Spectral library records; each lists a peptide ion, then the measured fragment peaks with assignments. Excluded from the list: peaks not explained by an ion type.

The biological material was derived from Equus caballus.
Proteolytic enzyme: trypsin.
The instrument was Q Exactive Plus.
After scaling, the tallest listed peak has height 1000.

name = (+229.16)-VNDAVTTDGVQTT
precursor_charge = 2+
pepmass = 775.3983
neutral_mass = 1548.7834
Peak m/z  Abundance  label
101.071  238  immonium Q
102.055  121  y1-H2O
120.066  317  y1
157.097  100  internal GV
202.118  64  internal QT-CO
203.102  269  y2-H2O
212.102  233  internal QT-H2O
217.082  135  internal TD
221.112  167  y2
228.133  82  internal VQ
230.113  140  internal QT
230.170  774  whole tag
274.102  176  internal TDG
300.118  90  internal TTD-H2O
301.243  109  a1
318.129  74  internal TTD
329.238  183  b1
331.160  310  y3-H2O
349.170  82  y3
375.150  92  internal TTDG
443.280  98  b2
558.307  770  b3
629.344  889  b4
700.417  160  a5
728.412  1000  b5
811.449  134  b6-H2O
829.459  334  b6
912.492  59  b7-H2O
930.505  74  b7
1045.533  381  b8
1102.555  752  b9
1173.629  153  a10
1201.624  270  b10
1329.693  59  b11
Confidence: confident

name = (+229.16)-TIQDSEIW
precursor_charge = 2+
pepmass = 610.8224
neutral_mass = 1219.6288
Peak m/z  Abundance  label
101.071  159  immonium Q
102.055  281  immonium E
159.091  341  immonium W
205.097  511  y1
230.170  1000  whole tag
318.181  136  y2
331.217  248  b1
416.307  100  a2
444.303  266  b2
572.363  191  b3
687.387  610  b4
746.420  78  a5
756.409  140  b5-H2O
774.415  302  b5
875.465  427  a6
903.461  918  b6
Confidence: confident

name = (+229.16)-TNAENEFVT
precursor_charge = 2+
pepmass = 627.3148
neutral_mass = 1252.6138
Peak m/z  Abundance  label
102.055  199  y1-H2O
120.081  889  immonium F
201.123  52  y2-H2O
230.170  1000  whole tag
331.217  54  b1
445.265  62  b2
516.297  133  b3
617.344  48  a4
645.340  247  b4
731.388  42  a5
759.382  227  b5
860.430  147  a6
888.424  432  b6
1035.495  89  b7
Confidence: confident

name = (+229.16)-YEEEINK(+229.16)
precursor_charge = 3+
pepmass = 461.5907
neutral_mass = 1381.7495
Peak m/z  Abundance  label
102.055  301  immonium E
136.076  155  immonium Y
230.170  1000  whole tag
365.237  77  a1
376.275  497  y1
393.232  158  b1
490.318  714  y2
494.280  89  a2
522.276  292  b2
603.405  72  y3
623.322  137  a3
651.316  389  b3
752.364  178  a4
780.359  410  b4
Confidence: confident

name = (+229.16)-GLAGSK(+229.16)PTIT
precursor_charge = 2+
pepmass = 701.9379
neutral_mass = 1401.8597
Peak m/z  Abundance  label
215.139  45  y2-H2O
230.170  1000  whole tag
259.196  44  a1
287.191  137  b1
372.280  82  a2
400.275  115  b2
443.319  33  a3
471.313  89  b3
486.815  215  b6²⁺
528.332  50  b4
585.866  168  b8²⁺
615.368  80  b5
642.408  155  b9²⁺
692.929  55  prec-H2O²⁺
788.507  39  y5
932.556  60  y7
Confidence: confident

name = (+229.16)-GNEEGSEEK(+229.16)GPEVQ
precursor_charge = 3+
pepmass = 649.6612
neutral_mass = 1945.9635
Peak m/z  Abundance  label
101.071  55  immonium Q
102.055  230  immonium E
147.076  431  y1
230.170  1000  whole tag
246.144  129  y2
284.123  150  internal GPE
287.192  54  b1
326.171  55  internal PEV
383.194  41  internal GPEV
401.231  49  b2
502.282  53  a3
529.268  38  y5
530.276  189  b3
631.324  46  a4
659.323  103  b4
709.862  272  b9²⁺
716.341  103  b5
738.375  163  b10²⁺
785.361  53  b6-H2O
803.372  80  b6
851.417  317  b12²⁺
900.947  60  b13²⁺
1061.459  53  b8
Confidence: confident